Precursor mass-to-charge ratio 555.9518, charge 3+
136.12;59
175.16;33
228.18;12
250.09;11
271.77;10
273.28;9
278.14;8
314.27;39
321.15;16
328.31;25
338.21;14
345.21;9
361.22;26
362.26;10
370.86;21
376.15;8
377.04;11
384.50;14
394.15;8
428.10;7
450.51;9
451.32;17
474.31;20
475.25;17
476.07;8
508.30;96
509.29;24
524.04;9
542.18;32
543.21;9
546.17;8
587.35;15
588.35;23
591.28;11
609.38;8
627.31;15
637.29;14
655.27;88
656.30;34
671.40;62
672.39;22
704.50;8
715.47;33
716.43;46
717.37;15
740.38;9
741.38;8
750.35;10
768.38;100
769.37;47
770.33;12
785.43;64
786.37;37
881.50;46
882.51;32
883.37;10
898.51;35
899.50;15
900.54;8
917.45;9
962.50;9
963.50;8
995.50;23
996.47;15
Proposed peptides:
1. (+42.01)-M(+15.99)THNLLLNYGLYR, more likely than not, 80%
2. other, less likely, 20%
Measured neutral mass: 1664.834 Da
Labelled peaks:
136.12 → imm Y
175.16 → y1
271.77 → b4^2
321.15 → y2-NH3
328.31 → b5^2
338.21 → y2
428.10 → b3
451.32 → y3
508.30 → y4
509.29 → y4 iso1
542.18 → b4
543.21 → b4 iso1
627.31 → a5
637.29 → b5-H2O
655.27 → b5
656.30 → b5 iso1
671.40 → y5
672.39 → y5 iso1
750.35 → b6-H2O
768.38 → b6
769.37 → b6 iso1
785.43 → y6
786.37 → y6 iso1
881.50 → b7
882.51 → b7 iso1
898.51 → y7
899.50 → y7 iso1
995.50 → b8
996.47 → b8 iso1

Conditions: The study covers Homo sapiens and Mus musculus. Sample conditions: extract: in-gel tryptic digest. The proteins underwent trypsin digestion. The spectra come from Orbitrap Fusion Lumos, and fragmentation was by HCD. Expect fragment mass errors of up to 0.5 m/z.